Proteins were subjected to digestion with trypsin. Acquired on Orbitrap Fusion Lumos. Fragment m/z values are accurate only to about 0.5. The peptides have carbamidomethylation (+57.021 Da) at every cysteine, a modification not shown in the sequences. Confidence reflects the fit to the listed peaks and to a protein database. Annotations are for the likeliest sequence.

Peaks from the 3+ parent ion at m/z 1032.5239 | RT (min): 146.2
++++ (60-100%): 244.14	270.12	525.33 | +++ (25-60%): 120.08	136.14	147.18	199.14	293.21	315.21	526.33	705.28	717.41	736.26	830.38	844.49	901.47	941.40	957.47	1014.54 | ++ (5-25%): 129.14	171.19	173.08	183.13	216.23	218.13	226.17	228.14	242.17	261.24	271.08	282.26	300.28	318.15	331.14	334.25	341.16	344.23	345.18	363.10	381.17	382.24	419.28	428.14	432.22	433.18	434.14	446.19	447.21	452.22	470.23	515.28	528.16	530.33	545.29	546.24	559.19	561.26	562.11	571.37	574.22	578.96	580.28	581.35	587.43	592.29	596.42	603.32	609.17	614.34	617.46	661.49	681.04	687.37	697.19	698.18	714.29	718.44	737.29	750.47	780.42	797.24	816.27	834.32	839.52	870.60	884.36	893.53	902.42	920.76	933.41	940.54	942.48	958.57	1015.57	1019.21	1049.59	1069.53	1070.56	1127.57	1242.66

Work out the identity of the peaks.
ion	m/z
y1	147.18
y2	244.14
y3	315.21
y4	428.14
y5	525.33
y6	596.42
y8	844.49
y9	957.47
y10	1070.56
y12	1242.66
b4	363.10
b7	592.29
b8	705.28
b9	834.32
b10	933.41
y2-H2O	226.17
y9-NH3	940.54
b7-H2O	574.22
y15++ or b9-H2O	816.27
imm(F)	120.08
y5 13C	526.33
y9 13C	958.57

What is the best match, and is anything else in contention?
  GGFTGGDIEVDGSVSSQFLTALLM[+15.9949]TAPLAPK, 0.99

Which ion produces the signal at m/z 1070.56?
m/z 1070.56 is assigned as y10, that is, the last 10 residues (LLMTAPLAPK), charge 1+.